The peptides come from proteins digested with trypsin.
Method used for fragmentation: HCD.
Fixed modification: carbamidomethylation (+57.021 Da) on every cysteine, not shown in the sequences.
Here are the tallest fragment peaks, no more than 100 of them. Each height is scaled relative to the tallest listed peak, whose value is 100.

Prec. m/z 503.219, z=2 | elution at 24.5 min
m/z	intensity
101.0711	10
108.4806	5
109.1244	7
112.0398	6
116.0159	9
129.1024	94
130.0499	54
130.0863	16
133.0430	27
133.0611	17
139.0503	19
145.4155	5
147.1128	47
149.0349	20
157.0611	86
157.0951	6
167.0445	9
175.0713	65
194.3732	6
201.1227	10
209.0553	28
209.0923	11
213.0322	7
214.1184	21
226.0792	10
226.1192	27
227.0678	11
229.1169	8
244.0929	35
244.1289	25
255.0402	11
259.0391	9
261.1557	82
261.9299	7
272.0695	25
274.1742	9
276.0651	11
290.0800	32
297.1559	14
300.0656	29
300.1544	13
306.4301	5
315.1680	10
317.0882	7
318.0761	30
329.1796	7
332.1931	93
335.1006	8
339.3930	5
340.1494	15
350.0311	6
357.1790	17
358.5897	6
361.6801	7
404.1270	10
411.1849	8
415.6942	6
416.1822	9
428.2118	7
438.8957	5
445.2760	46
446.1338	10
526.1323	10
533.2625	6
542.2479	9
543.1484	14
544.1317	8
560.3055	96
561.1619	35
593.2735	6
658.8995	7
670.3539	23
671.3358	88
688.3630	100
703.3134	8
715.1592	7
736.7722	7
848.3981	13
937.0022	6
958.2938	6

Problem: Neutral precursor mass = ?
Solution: 1004.423 Da = 2 × (m/z − 1.00728).

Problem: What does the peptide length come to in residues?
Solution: 8 residues in total.

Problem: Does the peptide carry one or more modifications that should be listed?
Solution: Yes, it carries acetylation on the N-terminus.

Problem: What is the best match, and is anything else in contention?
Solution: (+42.01)-DCQDIANK (prob. 99%)

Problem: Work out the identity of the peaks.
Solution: 101.0711 [imm Q], 129.1024 [y1-H2O], 130.0499 [a1], 130.0863 [y1-NH3], 133.0430 [imm C(cam)], 147.1128 [y1], 201.1227 [int DI-CO], 229.1169 [int DI], 244.0929 [int QD], 244.1289 [y2-NH3], 261.1557 [y2], 290.0800 [a2], 300.0656 [b2-H2O], 300.1544 [int DIA], 315.1680 [y3-NH3], 318.0761 [b2], 332.1931 [y3], 357.1790 [int QDI], 404.1270 [int CQD], 415.6942 [y7-H2O++], 428.2118 [int QDIA], 445.2760 [y4], 446.1338 [b3], 543.1484 [b4-H2O], 544.1317 [b4-NH3], 560.3055 [y5], 561.1619 [b4], 670.3539 [y6-H2O], 671.3358 [y6-NH3], 688.3630 [y6], 848.3981 [y7]

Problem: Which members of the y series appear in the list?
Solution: y1, y2, y3, y4, y5, y6 and y7.